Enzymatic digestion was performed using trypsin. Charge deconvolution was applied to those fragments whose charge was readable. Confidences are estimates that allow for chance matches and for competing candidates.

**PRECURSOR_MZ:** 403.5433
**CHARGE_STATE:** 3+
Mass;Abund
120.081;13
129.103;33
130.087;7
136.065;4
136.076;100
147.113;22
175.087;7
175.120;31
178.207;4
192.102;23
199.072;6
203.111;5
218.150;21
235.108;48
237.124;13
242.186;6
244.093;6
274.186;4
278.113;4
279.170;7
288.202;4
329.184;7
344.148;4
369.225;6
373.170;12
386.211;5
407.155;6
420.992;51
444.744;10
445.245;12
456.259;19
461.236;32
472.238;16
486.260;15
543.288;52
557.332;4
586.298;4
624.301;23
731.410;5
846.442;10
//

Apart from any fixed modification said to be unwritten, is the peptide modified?
No reportable modification.

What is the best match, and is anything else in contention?
  LKEDVYNEAK, 0.99

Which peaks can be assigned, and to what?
{"y1-H2O": 129.10, "y1-NH3": 130.09, "imm. Y": 136.08, "y1": 147.11, "y2": 218.15, "b2": 242.19, "y3-H2O": 329.18, "EDV internal": 344.15, "KED internal": 373.17, "YNE internal": 407.16, "y4": 461.24, "KEDV internal": 472.24, "b4": 486.26, "y5": 624.30}

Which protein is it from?
tRNA dimethylallyltransferase (LOC113497756, A0A7E5VY96, Trichoplusia ni), residues 193 to 202.